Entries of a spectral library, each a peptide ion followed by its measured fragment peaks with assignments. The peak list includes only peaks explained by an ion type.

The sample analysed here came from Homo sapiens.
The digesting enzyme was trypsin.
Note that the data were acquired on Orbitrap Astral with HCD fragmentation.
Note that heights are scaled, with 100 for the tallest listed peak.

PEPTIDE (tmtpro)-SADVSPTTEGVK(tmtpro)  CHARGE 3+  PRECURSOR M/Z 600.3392
	764.41  100 = b5
	451.32  84 = y1
	677.38  56 = b4
	607.41  53 = y3
	578.31  39 = b3
	550.39  18 = y2
	746.40  15 = b5-18
	185.09  11 = internal SP
	392.24  11 = b1
	171.11  10 = internal PT-28
	837.50  9 = y5
	518.30  8 = y7^2
	288.12  7 = internal TEG
	181.10  7 = internal PT-18
	231.10  7 = internal TE
	199.11  7 = internal PT
	594.33  6 = precursor-18^3
	203.10  6 = internal TT
	157.10  5 = internal GV
	736.42  5 = a5
	938.54  5 = y6
	387.19  5 = internal SPTT
	649.38  4 = a4
	286.14  4 = internal ADV
	1035.60  4 = y7
	736.45  4 = y4
	962.51  4 = b7
	167.08  3 = internal SP-18
	304.21  3 = y3^2
ID confidence: almost certain, 99%

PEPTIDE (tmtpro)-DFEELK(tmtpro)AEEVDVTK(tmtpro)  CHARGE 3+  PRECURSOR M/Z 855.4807
	957.50  100 = b11^2
	825.39  92 = b4
	999.56  85 = y12^2
	1194.65  83 = y8
	420.24  79 = b1
	651.44  61 = y3
	1007.03  60 = b12^2
	938.48  59 = b5
	451.32  56 = y1
	305.22  46 = whole tag
	567.31  46 = b2
	813.98  39 = y9^2
ID confidence: almost certain, 99%